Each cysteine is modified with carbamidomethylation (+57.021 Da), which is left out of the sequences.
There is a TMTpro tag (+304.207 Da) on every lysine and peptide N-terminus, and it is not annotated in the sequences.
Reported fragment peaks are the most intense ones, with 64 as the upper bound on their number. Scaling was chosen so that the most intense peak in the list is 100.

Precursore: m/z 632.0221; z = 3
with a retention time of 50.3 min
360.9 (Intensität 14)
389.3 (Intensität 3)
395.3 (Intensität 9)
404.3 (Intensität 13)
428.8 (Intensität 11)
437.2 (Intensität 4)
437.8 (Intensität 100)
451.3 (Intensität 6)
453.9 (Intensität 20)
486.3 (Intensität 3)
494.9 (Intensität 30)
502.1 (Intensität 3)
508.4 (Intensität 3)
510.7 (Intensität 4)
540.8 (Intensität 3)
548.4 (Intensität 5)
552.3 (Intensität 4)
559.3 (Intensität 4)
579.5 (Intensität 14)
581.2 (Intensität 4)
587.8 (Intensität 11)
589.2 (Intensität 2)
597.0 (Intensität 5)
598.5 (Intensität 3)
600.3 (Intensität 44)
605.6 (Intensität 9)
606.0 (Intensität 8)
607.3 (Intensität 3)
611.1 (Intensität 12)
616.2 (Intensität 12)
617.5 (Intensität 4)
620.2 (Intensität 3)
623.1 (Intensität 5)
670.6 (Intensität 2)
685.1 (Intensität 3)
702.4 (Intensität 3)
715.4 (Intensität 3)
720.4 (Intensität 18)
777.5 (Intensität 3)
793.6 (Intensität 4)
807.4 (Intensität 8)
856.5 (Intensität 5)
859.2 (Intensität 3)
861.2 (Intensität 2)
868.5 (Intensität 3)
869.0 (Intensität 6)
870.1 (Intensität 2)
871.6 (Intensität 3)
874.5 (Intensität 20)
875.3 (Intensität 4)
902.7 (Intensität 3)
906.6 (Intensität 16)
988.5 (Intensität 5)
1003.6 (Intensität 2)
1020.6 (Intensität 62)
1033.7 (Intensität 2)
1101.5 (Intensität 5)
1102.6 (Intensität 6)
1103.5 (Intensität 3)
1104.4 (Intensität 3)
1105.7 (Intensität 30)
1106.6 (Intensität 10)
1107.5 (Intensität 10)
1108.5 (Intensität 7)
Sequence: ASATTAVNPGPDGK (confident)
Mods: only the fixed ones; Molecular formula: C69[13C]14H138N18[15N]4O27; Cleavages seen: 7 of 13; Observed mass: 1893.044 Da; Residues whose order the peaks leave open: A1-A6, P11-D12
Peak labels:
360.9 (Intensität 14) "y(4) 2+"
389.3 (Intensität 3) "y(5) 2+"
395.3 (Intensität 9) "?"
404.3 (Intensität 13) "b(6) 2+"
428.8 (Intensität 11) "?"
437.2 (Intensität 4) "?"
437.8 (Intensität 100) "y(6) 2+"
451.3 (Intensität 6) "y(1)"
453.9 (Intensität 20) "b(7) 2+"
486.3 (Intensität 3) "?"
494.9 (Intensität 30) "y(7) 2+"
502.1 (Intensität 3) "?"
508.4 (Intensität 3) "y(2)"
510.7 (Intensität 4) "?"
540.8 (Intensität 3) "?"
548.4 (Intensität 5) "?"
552.3 (Intensität 4) "?"
559.3 (Intensität 4) "b(9) 2+"
579.5 (Intensität 14) "?"
581.2 (Intensität 4) "?"
587.8 (Intensität 11) "b(10) 2+"
589.2 (Intensität 2) "?"
597.0 (Intensität 5) "?"
598.5 (Intensität 3) "?"
600.3 (Intensität 44) "?"
605.6 (Intensität 9) "?"
606.0 (Intensität 8) "?"
607.3 (Intensität 3) "?"
611.1 (Intensität 12) "?"
616.2 (Intensität 12) "?"
617.5 (Intensität 4) "b(4)-H2O"
620.2 (Intensität 3) "?"
623.1 (Intensität 5) "?"
670.6 (Intensität 2) "?"
685.1 (Intensität 3) "?"
702.4 (Intensität 3) "y(4)-H2O"
715.4 (Intensität 3) "?"
720.4 (Intensität 18) "y(4)"
777.5 (Intensität 3) "y(5)"
793.6 (Intensität 4) "?"
807.4 (Intensität 8) "b(6)"
856.5 (Intensität 5) "y(6)-H2O"
859.2 (Intensität 3) "?"
861.2 (Intensität 2) "?"
868.5 (Intensität 3) "?"
869.0 (Intensität 6) "?"
870.1 (Intensität 2) "?"
871.6 (Intensität 3) "?"
874.5 (Intensität 20) "y(6)"
875.3 (Intensität 4) "?"
902.7 (Intensität 3) "?"
906.6 (Intensität 16) "b(7)"
988.5 (Intensität 5) "y(7)"
1003.6 (Intensität 2) "b(8)-NH3"
1020.6 (Intensität 62) "b(8)"
1033.7 (Intensität 2) "?"
1101.5 (Intensität 5) "?"
1102.6 (Intensität 6) "?"
1103.5 (Intensität 3) "?"
1104.4 (Intensität 3) "?"
1105.7 (Intensität 30) "?"
1106.6 (Intensität 10) "?"
1107.5 (Intensität 10) "?"
1108.5 (Intensität 7) "?"

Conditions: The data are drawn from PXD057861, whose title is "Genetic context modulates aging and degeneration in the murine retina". Sample: Mus musculus. Experimental condition: material: retina; mixed conditions: nine mouse strains at 4, 12 and 18 months, both sexes, plus pooled carrier channel. The protease used was trypsin. Acquisition: CID on Orbitrap Eclipse. Fragment tolerance: 0.5 m/z.